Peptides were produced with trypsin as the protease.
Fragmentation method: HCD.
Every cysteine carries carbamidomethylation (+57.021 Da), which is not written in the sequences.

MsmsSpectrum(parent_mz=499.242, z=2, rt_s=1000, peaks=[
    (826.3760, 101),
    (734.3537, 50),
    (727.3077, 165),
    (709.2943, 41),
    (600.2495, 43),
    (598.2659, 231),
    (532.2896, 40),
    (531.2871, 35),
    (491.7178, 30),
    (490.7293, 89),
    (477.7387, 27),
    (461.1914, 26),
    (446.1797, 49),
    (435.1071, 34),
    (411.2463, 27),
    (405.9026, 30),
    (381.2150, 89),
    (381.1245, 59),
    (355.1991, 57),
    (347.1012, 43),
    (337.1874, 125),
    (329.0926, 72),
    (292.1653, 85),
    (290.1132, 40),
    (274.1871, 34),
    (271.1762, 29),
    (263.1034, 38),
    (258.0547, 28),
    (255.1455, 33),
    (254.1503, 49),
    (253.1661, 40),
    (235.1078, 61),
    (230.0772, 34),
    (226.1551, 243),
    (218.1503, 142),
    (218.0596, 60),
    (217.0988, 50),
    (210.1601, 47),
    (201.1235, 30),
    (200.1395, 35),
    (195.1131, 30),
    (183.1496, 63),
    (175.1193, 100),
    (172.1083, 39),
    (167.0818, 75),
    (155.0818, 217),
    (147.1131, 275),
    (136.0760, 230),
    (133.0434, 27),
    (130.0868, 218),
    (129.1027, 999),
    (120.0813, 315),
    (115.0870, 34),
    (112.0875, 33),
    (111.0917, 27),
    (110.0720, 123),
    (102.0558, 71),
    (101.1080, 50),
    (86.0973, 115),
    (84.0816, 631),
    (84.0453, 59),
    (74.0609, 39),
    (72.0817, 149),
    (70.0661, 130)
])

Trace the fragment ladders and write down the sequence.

Precursor m/z 499.242 at 2+ works out to 996.469 Da neutral mass.

y ladder (C-terminus first), start = water + proton (19.018):
y1 147.1131: +128.0953 = K
y2 218.1503: +71.0372 = A
y3 381.2150: +163.0647 = Y
y5 598.2659: +217.0509 = possibly C(+57.02) + G
y6 727.3077: +129.0418 = E
y7 826.3760: +99.0683 = V
From the last y ion to the whole peptide (MH+): 171.10 = K with the terminal +43.01

b series, read from the N-terminus, beginning at a proton (1.007):
b1 172.1083: +171.1010 = K with the terminal +43.01
b2 271.1762: +99.0679 = V

From these steps alone: [Carbamyl]-KVE{217.0509}YAK.

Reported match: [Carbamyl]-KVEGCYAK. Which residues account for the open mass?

GC[Carbamidomethyl] accounts for the 217.0509 gap (calc. 217.052).
The peptide's calculated mass is 996.470 Da.

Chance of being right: 99%
Assigned peaks: 147.1131 y1 | 218.1503 y2 | 381.2150 y3 | 598.2659 y5 | 727.3077 y6 | 826.3760 y7 | 172.1083 b1 | 271.1762 b2 | 129.1027 y1-H2O | 130.0868 y1-NH3 | 200.1395 y2-H2O | 201.1235 y2-NH3 | 709.2943 y6-H2O | 253.1661 b2-H2O | 254.1503 b2-NH3 | 600.2495 b5-NH3 | 490.7293 p-NH3^2+ | 329.0926 int(EGC-H2O) | 347.1012 int(EGC) | 381.1245 int(GCY) | 72.0817 immonium V | 84.0453 immonium E-H2O | 84.0816 immonium K-NH3 | 101.1080 immonium K | 102.0558 immonium E | 133.0434 immonium C(cam) | 136.0760 immonium Y